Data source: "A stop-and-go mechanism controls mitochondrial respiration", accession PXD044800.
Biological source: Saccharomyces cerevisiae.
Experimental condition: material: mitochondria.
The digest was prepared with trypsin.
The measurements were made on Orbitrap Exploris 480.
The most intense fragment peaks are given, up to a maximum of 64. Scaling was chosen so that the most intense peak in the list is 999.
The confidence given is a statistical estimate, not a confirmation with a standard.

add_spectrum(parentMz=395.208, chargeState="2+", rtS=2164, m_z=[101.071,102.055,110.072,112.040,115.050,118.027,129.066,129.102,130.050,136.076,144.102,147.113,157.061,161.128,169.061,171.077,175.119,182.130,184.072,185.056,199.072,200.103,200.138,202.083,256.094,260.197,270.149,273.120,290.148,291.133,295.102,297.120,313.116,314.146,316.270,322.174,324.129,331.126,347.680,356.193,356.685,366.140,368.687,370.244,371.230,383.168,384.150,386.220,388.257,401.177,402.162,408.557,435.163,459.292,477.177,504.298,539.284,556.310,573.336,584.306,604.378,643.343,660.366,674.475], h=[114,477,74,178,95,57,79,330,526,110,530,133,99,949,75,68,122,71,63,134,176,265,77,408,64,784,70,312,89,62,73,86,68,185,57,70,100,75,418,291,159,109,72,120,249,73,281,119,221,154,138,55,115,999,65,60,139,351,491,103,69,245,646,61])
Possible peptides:
  ENSAVAAK (prob. 50%)
  ESNAVAAK (prob. 40%)
Measured neutral mass: 788.401 Da
Peak identities for the leading candidate: 102.055 (a_1); 129.102 (y_1-H2O); 147.113 (y_1); 200.138 (y_2-H2O); 273.120 (internal NSA); 313.116 (b_3-H2O); 322.174 (y_7-NH3++); 331.126 (b_3); 370.244 (y_4-H2O); 371.230 (y_4-NH3); 384.150 (b_4-H2O); 388.257 (y_4); 402.162 (b_4); 459.292 (y_5); 643.343 (y_7-NH3); 660.366 (y_7)